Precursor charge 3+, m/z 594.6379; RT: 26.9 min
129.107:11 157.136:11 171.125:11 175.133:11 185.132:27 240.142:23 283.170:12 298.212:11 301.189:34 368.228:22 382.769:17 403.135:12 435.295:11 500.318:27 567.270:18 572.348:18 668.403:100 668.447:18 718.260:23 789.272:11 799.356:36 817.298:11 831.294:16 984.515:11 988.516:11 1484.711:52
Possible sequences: {"ALLADDDGDEVPAAKPGK": "very likely"}
PTMs: none | Formula: C76H124N20O29 | Theoretical neutral mass: 1780.8843 Da | Error: +4.2 ppm | Share of listed intensity explained: 50% | Bond coverage: 5 of 17 | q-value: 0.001 | Protein match: Uncharacterized protein (Zm00014a_021419, A0A317YDB1) | Protein positions: 48-65 | Taxon: Zea mays | Observed mass: 1780.892 Da | Stretches of unproven order: A1-L2, A4-V11, P12-A13, A14-K15, P16-K18
Marked peaks: 301.189 y(3), 500.318 y(5), 668.403 y(7), 1484.711 y(15), 185.132 b(2), 298.212 b(3), 157.136 a(2), 368.228 int. PAAK

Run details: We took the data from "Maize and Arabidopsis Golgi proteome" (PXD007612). The study's record names Arabidopsis thaliana and Zea mays. The peptides result from digestion with trypsin. For these measurements the instrument was TripleTOF 5600.